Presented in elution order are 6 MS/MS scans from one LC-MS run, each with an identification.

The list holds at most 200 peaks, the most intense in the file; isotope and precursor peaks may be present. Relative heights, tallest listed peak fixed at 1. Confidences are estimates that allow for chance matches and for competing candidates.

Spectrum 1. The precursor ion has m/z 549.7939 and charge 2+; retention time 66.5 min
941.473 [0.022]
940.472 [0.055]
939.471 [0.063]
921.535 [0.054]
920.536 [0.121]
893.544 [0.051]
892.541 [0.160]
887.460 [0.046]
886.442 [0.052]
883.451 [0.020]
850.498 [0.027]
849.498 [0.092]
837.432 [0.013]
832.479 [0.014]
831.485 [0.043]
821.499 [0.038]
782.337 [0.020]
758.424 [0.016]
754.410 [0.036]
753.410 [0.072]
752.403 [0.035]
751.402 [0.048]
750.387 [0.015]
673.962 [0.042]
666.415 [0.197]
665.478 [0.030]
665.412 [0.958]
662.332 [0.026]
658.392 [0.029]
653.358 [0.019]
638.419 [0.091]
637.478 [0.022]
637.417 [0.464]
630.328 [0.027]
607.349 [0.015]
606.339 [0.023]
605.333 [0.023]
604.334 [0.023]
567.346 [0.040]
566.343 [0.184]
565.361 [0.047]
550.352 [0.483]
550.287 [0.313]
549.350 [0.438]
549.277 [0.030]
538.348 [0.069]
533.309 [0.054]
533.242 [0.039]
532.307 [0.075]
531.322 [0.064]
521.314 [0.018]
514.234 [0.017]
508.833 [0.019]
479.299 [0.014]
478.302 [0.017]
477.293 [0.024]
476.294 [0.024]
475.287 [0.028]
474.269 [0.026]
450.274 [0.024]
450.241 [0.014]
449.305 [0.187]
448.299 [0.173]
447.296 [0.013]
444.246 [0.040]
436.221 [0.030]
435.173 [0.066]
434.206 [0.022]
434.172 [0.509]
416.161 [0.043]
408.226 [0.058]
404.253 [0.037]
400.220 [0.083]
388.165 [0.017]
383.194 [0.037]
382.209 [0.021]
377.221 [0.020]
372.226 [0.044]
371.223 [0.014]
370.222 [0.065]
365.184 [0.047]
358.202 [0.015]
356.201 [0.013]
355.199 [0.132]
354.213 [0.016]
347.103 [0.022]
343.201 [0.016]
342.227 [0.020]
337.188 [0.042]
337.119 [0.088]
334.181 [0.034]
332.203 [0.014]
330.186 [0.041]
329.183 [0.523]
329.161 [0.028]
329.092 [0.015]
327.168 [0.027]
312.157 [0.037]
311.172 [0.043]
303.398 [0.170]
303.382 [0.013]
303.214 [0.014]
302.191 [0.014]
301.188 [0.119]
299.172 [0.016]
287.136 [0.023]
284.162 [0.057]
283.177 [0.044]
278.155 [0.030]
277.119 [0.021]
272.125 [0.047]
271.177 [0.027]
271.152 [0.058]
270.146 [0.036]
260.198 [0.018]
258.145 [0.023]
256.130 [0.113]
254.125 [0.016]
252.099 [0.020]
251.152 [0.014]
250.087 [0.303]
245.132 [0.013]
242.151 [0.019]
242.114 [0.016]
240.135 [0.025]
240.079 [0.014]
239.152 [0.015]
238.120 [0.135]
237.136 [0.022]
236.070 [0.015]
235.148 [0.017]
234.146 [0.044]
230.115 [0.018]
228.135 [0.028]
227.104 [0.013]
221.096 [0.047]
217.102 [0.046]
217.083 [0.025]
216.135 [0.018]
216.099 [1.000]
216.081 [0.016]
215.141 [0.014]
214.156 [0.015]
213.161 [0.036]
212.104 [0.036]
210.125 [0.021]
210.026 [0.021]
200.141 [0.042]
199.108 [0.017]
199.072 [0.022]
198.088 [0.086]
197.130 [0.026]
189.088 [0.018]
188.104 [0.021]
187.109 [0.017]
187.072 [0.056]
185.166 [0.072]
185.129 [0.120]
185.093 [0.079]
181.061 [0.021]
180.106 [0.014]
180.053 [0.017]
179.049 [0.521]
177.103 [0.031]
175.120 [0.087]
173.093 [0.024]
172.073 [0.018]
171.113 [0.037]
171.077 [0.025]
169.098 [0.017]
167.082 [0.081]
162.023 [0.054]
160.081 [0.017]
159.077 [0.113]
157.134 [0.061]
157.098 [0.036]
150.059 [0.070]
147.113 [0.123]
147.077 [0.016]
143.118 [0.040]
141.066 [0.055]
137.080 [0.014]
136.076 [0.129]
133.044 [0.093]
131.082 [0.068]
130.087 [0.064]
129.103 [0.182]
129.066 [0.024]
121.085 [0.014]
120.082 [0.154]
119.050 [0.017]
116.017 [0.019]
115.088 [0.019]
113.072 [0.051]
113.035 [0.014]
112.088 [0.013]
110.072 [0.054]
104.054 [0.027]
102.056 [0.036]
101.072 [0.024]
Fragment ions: 179.049 = y1 +C(cam), 250.087 = y2 +A, 337.119 = y3 +S, 434.172 = y4 +P, 533.242 = y5 +V, 271.152 = b2 +NR, 370.222 = b3 +V, 566.343 = b5 +PV, 665.412 = b6 +V, 849.498 = b8 +PS, 920.536 = b9 +A, 416.161 = y4-H2O, 254.125 = b2-NH3, 831.485 = b8-H2O, 342.227 = a3, 538.348 = a5, 637.417 = a6, 821.499 = a8, 892.541 = a9, 238.120 = internal PSA-H2O, 256.130 = internal PSA, 284.162 = internal VPS, 355.199 = internal VPSA, 112.088 = imm(R-NH3), 133.044 = imm(C(cam)), 180.053 = y1 isotope, 356.201 = internal VPSA isotope, 371.223 = b3 isotope, 435.173 = y4 isotope, 567.346 = b5 isotope, 638.419 = a6 isotope, 666.415 = b6 isotope, 850.498 = b8 isotope, 893.544 = a9 isotope, 921.535 = b9 isotope
Rank 1: NRVPVVPSAC(cam)
Assignment confidence: very high, 99%
Monoisotopic mass: 1097.5652 Da
Neutral mass: 1097.573 Da

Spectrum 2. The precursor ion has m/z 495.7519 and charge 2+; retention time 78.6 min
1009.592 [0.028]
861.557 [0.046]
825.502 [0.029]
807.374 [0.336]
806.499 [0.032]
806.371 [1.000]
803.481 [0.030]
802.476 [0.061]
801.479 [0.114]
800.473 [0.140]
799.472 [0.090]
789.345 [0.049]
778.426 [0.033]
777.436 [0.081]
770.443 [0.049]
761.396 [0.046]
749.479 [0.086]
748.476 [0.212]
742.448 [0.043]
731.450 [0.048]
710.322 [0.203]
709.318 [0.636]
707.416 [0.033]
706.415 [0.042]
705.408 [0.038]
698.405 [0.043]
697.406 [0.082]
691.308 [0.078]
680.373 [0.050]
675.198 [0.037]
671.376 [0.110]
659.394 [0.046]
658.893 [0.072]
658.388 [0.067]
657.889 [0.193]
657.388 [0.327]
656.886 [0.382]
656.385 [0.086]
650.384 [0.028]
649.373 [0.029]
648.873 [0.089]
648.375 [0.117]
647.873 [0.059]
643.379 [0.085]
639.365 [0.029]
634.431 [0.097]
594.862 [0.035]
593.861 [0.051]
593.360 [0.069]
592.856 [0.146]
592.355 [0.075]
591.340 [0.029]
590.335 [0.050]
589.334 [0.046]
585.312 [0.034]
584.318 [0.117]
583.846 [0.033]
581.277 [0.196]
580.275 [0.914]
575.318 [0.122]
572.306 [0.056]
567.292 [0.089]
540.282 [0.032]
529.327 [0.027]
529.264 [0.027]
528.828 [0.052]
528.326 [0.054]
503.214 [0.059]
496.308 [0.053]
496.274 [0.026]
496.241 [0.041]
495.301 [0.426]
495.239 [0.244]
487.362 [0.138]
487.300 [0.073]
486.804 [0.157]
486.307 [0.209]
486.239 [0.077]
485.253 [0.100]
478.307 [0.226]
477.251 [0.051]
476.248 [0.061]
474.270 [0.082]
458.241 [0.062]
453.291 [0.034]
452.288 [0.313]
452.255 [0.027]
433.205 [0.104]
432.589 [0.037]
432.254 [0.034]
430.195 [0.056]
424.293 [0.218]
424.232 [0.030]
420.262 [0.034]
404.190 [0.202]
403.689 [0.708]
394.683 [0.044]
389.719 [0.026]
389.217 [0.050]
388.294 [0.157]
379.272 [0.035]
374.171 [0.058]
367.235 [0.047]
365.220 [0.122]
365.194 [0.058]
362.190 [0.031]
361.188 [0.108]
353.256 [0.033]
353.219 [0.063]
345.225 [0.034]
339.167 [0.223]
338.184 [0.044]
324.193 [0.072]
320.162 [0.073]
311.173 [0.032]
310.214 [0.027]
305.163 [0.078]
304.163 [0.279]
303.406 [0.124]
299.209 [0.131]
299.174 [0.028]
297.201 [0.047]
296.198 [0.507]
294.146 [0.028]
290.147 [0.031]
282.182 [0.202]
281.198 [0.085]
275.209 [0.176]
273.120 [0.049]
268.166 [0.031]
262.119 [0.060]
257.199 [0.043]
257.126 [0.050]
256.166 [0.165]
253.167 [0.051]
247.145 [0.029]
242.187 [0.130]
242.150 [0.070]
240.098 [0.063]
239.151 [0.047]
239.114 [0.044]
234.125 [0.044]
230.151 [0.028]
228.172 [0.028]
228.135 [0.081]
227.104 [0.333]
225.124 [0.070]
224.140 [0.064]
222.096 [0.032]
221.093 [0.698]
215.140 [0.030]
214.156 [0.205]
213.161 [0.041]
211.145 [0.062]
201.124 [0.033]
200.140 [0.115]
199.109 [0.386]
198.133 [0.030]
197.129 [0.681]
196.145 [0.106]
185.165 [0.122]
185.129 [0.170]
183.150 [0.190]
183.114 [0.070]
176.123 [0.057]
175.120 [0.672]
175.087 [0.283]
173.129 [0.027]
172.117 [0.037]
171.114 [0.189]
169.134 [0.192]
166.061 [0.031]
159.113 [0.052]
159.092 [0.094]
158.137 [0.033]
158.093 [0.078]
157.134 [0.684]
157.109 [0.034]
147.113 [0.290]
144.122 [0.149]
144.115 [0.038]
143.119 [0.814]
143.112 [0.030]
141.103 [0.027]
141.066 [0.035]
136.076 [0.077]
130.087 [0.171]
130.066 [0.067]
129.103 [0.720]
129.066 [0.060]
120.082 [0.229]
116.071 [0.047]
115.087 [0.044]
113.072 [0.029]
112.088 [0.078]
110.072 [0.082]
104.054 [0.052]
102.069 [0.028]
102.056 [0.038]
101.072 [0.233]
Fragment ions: 175.120 = y1 +R, 304.163 = y2 +E, 433.205 = y3 +E, 580.275 = y4 +F, 709.318 = y5 +E, 806.371 = y6 +P, 403.689 = y6^2+, 185.129 = b2 +AL, 282.182 = b3 +P, 157.109 = y1-H2O, 158.093 = y1-NH3, 691.308 = y5-H2O, 789.345 = y6-NH3, 394.683 = y6-H2O^2+, 540.282 = b5-H2O, 157.134 = a2, 374.171 = internal PEF, 503.214 = internal PEFE, 102.056 = imm(E), 112.088 = imm(R-NH3), 120.082 = imm(F), 158.137 = a2 isotope, 176.123 = y1 isotope, 305.163 = y2 isotope, 404.190 = y6^2+ isotope, 581.277 = y4 isotope, 710.322 = y5 isotope, 807.374 = y6 isotope
Rank 1: ALPEFEER
Assignment confidence: very high, 99%
Monoisotopic mass: 989.4818 Da
Neutral mass: 989.489 Da

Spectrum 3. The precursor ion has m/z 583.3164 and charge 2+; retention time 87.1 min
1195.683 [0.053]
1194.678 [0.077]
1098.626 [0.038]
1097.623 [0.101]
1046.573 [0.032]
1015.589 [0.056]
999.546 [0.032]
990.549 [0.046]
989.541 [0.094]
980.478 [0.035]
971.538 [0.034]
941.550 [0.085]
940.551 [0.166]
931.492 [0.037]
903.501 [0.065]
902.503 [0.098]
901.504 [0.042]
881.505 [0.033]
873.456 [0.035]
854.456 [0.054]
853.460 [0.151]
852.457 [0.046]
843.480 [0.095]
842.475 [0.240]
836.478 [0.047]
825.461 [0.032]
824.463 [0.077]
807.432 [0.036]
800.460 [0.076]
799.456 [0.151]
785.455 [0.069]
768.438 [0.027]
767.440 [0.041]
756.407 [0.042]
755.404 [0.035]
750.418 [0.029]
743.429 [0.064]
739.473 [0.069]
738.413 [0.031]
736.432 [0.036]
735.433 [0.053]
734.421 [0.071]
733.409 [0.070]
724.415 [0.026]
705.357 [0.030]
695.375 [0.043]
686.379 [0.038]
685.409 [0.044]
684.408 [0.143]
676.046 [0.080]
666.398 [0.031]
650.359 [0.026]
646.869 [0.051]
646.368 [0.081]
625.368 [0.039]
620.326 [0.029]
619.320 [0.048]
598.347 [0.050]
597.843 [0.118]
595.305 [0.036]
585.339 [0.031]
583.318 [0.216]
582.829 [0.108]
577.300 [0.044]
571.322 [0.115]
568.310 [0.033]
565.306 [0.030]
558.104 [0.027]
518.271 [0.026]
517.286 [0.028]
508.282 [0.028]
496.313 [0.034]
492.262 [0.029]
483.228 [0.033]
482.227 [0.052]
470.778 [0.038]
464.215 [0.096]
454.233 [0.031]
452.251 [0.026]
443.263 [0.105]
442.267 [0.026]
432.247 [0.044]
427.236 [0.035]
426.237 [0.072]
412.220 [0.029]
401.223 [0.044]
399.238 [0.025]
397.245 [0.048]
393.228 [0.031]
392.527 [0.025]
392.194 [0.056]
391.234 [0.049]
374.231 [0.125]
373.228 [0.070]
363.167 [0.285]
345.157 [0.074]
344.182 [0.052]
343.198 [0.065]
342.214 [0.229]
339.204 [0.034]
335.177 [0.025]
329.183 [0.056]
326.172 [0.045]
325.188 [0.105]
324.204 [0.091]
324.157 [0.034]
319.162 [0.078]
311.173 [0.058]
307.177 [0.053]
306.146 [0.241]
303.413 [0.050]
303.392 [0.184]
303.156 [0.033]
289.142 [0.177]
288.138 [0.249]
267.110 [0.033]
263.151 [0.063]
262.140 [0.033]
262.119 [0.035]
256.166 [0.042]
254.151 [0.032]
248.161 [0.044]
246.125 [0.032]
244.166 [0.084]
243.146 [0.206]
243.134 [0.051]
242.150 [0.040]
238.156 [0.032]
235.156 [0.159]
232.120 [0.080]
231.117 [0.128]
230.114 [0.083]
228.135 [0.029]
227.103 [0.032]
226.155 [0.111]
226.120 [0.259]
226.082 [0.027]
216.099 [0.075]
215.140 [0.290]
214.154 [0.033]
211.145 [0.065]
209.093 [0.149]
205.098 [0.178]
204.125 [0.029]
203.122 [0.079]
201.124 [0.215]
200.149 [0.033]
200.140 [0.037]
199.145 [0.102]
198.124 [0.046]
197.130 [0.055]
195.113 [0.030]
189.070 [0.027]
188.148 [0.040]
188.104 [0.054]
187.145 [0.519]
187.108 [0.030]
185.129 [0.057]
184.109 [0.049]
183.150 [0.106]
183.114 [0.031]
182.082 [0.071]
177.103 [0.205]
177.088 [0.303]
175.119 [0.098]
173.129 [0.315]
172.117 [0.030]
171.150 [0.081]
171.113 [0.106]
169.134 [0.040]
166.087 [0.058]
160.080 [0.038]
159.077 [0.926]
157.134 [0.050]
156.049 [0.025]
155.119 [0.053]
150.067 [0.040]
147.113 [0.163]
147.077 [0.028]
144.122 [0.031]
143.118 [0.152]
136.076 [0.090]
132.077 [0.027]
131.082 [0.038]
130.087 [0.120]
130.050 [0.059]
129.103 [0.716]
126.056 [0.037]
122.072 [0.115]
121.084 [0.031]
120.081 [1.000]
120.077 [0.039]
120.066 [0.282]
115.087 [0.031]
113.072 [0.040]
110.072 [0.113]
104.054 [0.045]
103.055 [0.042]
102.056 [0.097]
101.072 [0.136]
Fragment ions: 120.066 = y1 +T, 177.088 = y2 +G, 324.157 = y3 +F, 482.227 = y5 +TG, 243.146 = b2 +NK, 342.214 = b3 +V, 443.263 = b4 +T, 571.322 = b5 +Q, 684.408 = b6 +L, 785.455 = b7 +T, 393.228 = b7^2+, 842.475 = b8 +G, 989.541 = b9 +F, 1046.573 = b10 +G, 102.056 = y1-H2O, 159.077 = y2-H2O, 306.146 = y3-H2O, 363.167 = y4-H2O, 464.215 = y5-H2O, 577.300 = y6-H2O, 705.357 = y7-H2O, 517.286 = y10-H2O^2+, 226.120 = b2-NH3, 324.204 = b3-H2O, 325.188 = b3-NH3, 426.237 = b4-NH3, 666.398 = b6-H2O, 767.440 = b7-H2O, 824.463 = b8-H2O, 971.538 = b9-H2O, 583.318 = parent^2+, 262.119 = internal GFG, 311.173 = internal VTQ-H2O, 329.183 = internal VTQ, 343.198 = internal TQL, 442.267 = internal VTQL, 101.072 = imm(Q), 120.081 = imm(F), 121.084 = imm(F) isotope, 160.080 = y2-H2O isotope, 427.236 = b4-NH3 isotope, 483.228 = y5 isotope, 685.409 = b6 isotope, 768.438 = b7-H2O isotope, 825.461 = b8-H2O isotope, 843.480 = b8 isotope, 990.549 = b9 isotope
Rank 1: NKVTQLTGFGT
Assignment confidence: very high, 99%
Monoisotopic mass: 1164.6139 Da
Neutral mass: 1164.618 Da

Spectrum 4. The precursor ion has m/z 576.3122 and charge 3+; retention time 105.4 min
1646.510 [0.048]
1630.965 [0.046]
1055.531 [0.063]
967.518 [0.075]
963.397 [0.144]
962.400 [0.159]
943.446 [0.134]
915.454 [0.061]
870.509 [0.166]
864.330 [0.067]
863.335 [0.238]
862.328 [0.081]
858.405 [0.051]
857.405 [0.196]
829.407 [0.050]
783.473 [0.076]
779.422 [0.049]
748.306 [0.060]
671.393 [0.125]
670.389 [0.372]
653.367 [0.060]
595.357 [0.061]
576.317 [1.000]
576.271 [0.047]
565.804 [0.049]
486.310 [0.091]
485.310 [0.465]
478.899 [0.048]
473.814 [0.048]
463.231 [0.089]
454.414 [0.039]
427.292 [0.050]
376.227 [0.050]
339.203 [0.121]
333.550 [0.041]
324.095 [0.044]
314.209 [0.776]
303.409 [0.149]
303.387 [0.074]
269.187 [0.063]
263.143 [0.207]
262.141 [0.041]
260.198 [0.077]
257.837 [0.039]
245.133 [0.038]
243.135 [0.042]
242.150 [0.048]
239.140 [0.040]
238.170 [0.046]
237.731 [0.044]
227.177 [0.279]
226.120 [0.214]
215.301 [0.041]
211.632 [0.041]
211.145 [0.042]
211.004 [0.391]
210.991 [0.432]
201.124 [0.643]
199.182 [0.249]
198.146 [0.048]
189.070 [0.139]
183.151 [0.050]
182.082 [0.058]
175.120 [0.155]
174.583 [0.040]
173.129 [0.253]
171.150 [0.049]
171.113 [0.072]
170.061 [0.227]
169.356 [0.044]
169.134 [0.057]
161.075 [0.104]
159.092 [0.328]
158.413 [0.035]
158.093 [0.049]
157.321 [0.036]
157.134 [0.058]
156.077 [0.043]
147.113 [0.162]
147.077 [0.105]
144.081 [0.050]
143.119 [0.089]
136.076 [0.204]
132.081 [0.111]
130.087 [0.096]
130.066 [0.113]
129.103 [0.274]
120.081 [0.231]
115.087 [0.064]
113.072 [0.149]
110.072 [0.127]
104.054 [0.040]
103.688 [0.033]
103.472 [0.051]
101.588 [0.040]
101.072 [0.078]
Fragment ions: 147.113 = y1 +K, 260.198 = y2 +I, 485.310 = y4 +PQ, 670.389 = y6 +GQ, 783.473 = y7 +L, 870.509 = y8 +S, 943.446 = b8, 129.103 = y1-H2O, 130.087 = y1-NH3, 653.367 = y6-NH3, 915.454 = a8, 101.072 = imm(Q), 104.054 = imm(M), 159.092 = imm(W), 486.310 = y4 isotope, 671.393 = y6 isotope
Rank 1: WGDRLPMSLGQPQIK picked at isotope +1
Assignment confidence: high, 90%
Monoisotopic mass: 1724.9032 Da
Neutral mass: 1725.915 Da (M+1 peak)

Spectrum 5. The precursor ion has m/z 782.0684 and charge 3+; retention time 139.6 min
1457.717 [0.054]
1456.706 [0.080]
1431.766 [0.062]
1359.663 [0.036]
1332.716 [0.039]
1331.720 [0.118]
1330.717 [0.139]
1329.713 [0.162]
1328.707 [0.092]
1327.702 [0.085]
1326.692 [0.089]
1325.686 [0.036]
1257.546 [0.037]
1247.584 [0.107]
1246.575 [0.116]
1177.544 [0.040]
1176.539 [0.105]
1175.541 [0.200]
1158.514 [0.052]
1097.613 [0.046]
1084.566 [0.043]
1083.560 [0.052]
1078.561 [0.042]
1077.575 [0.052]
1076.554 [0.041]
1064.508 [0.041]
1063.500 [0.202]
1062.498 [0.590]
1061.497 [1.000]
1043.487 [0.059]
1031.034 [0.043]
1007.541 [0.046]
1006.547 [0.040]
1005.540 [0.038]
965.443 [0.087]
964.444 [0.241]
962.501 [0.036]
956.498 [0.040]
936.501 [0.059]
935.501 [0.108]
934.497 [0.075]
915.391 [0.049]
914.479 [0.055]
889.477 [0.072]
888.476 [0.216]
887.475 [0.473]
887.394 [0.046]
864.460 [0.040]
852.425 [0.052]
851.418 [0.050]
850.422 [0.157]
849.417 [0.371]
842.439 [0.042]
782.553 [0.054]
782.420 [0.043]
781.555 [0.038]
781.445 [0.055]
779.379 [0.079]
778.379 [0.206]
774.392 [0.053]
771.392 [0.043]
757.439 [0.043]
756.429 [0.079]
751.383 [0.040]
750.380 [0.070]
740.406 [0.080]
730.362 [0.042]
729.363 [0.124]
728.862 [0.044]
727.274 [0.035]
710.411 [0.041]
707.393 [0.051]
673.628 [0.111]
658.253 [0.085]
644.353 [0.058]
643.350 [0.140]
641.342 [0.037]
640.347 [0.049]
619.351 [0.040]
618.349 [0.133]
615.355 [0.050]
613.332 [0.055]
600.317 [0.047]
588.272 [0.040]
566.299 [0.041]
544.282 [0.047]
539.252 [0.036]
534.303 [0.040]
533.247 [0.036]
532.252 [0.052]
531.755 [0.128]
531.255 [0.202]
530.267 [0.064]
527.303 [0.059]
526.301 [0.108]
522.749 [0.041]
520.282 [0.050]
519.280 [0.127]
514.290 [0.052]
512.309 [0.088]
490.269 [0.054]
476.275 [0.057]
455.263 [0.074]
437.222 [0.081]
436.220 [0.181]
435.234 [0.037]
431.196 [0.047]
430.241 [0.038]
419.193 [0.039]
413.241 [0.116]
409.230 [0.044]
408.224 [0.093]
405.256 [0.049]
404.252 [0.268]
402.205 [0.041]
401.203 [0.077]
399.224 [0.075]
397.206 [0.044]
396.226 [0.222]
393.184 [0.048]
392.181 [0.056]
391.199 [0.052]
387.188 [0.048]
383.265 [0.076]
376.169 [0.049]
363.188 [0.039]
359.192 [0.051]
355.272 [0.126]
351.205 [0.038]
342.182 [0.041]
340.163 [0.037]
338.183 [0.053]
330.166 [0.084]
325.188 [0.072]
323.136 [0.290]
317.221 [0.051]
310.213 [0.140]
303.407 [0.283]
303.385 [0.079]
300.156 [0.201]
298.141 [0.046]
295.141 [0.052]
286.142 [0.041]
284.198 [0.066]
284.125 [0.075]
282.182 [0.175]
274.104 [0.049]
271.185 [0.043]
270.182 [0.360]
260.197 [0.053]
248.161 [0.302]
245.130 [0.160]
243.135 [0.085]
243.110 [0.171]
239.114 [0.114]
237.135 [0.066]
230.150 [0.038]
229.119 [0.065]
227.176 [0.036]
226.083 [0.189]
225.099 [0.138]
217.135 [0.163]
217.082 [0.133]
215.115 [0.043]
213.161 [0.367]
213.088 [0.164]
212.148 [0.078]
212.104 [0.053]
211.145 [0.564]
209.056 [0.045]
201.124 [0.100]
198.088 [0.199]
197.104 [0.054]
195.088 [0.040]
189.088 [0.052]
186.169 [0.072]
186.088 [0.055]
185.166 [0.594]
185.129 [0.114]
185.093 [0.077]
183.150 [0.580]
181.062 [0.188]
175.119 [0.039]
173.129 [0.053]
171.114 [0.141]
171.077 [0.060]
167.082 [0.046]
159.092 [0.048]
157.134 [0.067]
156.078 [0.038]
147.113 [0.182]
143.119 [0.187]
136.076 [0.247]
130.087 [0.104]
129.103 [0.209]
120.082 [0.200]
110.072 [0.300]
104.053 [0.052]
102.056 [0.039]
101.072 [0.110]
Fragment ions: 147.113 = y1 +K, 260.197 = y2 +L, 317.221 = y3 +G, 404.252 = y4 +S, 519.280 = y5 +D, 618.349 = y6 +V, 778.379 = y7 +C(cam), 849.417 = y8 +A, 964.444 = y9 +D, 1061.497 = y10 +P, 531.255 = y10^2+, 1175.541 = y11 +N, 588.272 = y11^2+, 1246.575 = y12 +A, 1359.663 = y13 +L, 1456.706 = y14 +P, 728.862 = y14^2+, 213.161 = b2 +VL, 270.182 = b3 +G, 383.265 = b4 +I, 512.309 = b5 +E, 643.350 = b6 +M, 740.406 = b7 +P, 887.475 = b8 +F, 1097.613 = b10 +PL, 129.103 = y1-H2O, 130.087 = y1-NH3, 1043.487 = y10-H2O, 1158.514 = y11-NH3, 185.166 = a2, 355.272 = a4, 615.355 = a6, 282.182 = internal PLA, 284.125 = internal PDA, 284.198 = internal LGI, 300.156 = internal GIE, 342.182 = internal PFP, 376.169 = internal MPF, 396.226 = internal PLAN, 413.241 = internal LGIE, 431.196 = internal GIEM, 455.263 = internal PFPL, 526.301 = internal PFPLA, 640.347 = internal PFPLAN, 658.253 = internal PDAC(cam)VD, 102.056 = imm(E), 104.053 = imm(M), 120.082 = imm(F), 186.169 = a2 isotope, 271.185 = b3 isotope, 405.256 = y4 isotope, 520.282 = y5 isotope, 527.303 = internal PFPLA isotope, 531.755 = y10^2+ isotope, 532.252 = y10^2+ 2nd isotope, 619.351 = y6 isotope, 644.353 = b6 isotope, 729.363 = y14^2+ isotope, 779.379 = y7 isotope, 850.422 = y8 isotope, 851.418 = y8 2nd isotope, 852.425 = y8 3rd isotope, 888.476 = b8 isotope, 889.477 = b8 2nd isotope, 965.443 = y9 isotope, 1062.498 = y10 isotope, 1063.500 = y10 2nd isotope, 1064.508 = y10 3rd isotope, 1176.539 = y11 isotope, 1177.544 = y11 2nd isotope, 1247.584 = y12 isotope, 1457.717 = y14 isotope
Rank 1: VLGIEMPFPLANPDAC(cam)VDSGLK picked at isotope +1
Assignment confidence: very high, 99%
Monoisotopic mass: 2342.1650 Da
Neutral mass: 2343.183 Da (M+1 peak)

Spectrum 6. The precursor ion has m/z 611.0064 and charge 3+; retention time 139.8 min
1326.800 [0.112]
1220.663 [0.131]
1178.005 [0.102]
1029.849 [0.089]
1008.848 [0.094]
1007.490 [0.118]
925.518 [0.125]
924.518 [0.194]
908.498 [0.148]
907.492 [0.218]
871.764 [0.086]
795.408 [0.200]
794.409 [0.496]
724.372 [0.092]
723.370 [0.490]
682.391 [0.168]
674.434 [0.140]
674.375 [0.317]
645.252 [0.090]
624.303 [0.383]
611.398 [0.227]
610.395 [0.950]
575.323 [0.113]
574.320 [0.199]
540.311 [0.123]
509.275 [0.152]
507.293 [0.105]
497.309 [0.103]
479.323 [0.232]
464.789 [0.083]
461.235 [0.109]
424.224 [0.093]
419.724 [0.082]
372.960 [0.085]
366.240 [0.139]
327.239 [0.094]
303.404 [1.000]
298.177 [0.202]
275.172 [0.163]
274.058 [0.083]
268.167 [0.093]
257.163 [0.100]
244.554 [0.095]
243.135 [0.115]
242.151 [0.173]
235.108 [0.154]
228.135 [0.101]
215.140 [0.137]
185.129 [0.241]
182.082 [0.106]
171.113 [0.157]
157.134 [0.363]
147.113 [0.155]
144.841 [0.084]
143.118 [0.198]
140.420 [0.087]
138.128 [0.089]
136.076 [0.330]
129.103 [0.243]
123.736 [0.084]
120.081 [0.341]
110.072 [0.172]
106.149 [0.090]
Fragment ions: 147.113 = y1 +K, 275.172 = y2 +Q, 509.275 = y4 +YA, 624.303 = y5 +D, 723.370 = y6 +V, 794.409 = y7 +A, 907.492 = y8 +L, 1220.663 = y11 +ALE, 185.129 = b2 +AL, 242.151 = b3 +G, 540.311 = b6 +IGQ, 682.391 = b8 +AA, 924.518 = b10 +LE, 129.103 = y1-H2O, 257.163 = y2-H2O, 157.134 = a2, 228.135 = internal GIG, 136.076 = imm(Y), 724.372 = y6 isotope, 795.408 = y7 isotope, 908.498 = y8 isotope, 925.518 = b10 isotope
Rank 1: ALGIGQAALELAVDYAQK
Assignment confidence: very high, 99%
Monoisotopic mass: 1829.9887 Da
Neutral mass: 1829.997 Da

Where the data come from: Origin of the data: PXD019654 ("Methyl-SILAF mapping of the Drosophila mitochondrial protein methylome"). The sample derives from Drosophila melanogaster. The study maps mitochondrial protein methylation in Drosophila larvae using stable isotope labelling of amino acids in flies (methyl-SILAF) on holidic food. These runs appear to test whether folate species contribute methyl groups to proteins: larvae were fed heavy-labelled serine and total lysates were compared with a background run. Proteins were subjected to digestion with trypsin. Fragmentation technique: HCD.